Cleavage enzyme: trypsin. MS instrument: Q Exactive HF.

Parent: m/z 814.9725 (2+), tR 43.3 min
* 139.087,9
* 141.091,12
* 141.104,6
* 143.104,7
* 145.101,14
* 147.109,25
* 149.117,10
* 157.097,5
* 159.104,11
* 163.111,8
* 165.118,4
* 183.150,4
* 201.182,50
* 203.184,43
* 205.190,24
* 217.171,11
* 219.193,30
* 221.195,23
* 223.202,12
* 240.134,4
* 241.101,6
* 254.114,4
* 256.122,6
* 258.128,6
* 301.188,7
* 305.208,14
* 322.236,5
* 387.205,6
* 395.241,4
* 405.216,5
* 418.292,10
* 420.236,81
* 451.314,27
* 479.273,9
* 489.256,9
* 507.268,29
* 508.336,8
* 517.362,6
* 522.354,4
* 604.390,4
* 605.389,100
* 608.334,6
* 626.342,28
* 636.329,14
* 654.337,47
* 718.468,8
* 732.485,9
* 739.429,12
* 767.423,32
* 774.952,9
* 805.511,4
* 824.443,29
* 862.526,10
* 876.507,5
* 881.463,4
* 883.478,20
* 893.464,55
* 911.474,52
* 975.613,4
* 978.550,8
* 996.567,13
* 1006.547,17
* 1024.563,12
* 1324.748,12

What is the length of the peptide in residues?
Residues: 10.

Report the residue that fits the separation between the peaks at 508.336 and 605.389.
The observed gap, 97.053, agrees with the residue mass of proline (P), 97.053.

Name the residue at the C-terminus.
It is lysine (K).

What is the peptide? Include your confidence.
(+304.21)-DSFLGSIPGK(+304.21)
Confidence: confident, 99%
Next best: none in contention

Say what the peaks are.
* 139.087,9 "unassigned"
* 141.091,12 "unassigned"
* 141.104,6 "unassigned"
* 143.104,7 "unassigned"
* 145.101,14 "unassigned"
* 147.109,25 "unassigned"
* 149.117,10 "unassigned"
* 157.097,5 "unassigned"
* 159.104,11 "unassigned"
* 163.111,8 "unassigned"
* 165.118,4 "unassigned"
* 183.150,4 "unassigned"
* 201.182,50 "unassigned"
* 203.184,43 "unassigned"
* 205.190,24 "unassigned"
* 217.171,11 "unassigned"
* 219.193,30 "unassigned"
* 221.195,23 "unassigned"
* 223.202,12 "unassigned"
* 240.134,4 "unassigned"
* 241.101,6 "unassigned"
* 254.114,4 "unassigned"
* 256.122,6 "unassigned"
* 258.128,6 "unassigned"
* 301.188,7 "unassigned"
* 305.208,14 "unassigned"
* 322.236,5 "unassigned"
* 387.205,6 "unassigned"
* 395.241,4 "unassigned"
* 405.216,5 "unassigned"
* 418.292,10 "unassigned"
* 420.236,81 "b1"
* 451.314,27 "y1"
* 479.273,9 "a2"
* 489.256,9 "b2-H2O"
* 507.268,29 "b2"
* 508.336,8 "y2"
* 517.362,6 "unassigned"
* 522.354,4 "unassigned"
* 604.390,4 "unassigned"
* 605.389,100 "y3"
* 608.334,6 "unassigned"
* 626.342,28 "a3"
* 636.329,14 "b3-H2O"
* 654.337,47 "b3"
* 718.468,8 "y4"
* 732.485,9 "unassigned"
* 739.429,12 "a4"
* 767.423,32 "b4"
* 774.952,9 "unassigned"
* 805.511,4 "y5"
* 824.443,29 "b5"
* 862.526,10 "y6"
* 876.507,5 "unassigned"
* 881.463,4 "unassigned"
* 883.478,20 "a6"
* 893.464,55 "b6-H2O"
* 911.474,52 "b6"
* 975.613,4 "y7"
* 978.550,8 "unassigned"
* 996.567,13 "a7"
* 1006.547,17 "b7-H2O"
* 1024.563,12 "b7"
* 1324.748,12 "unassigned"

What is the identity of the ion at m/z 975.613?
m/z 975.613: y7, the last 7 residues (LGSIPGK), charge 1+.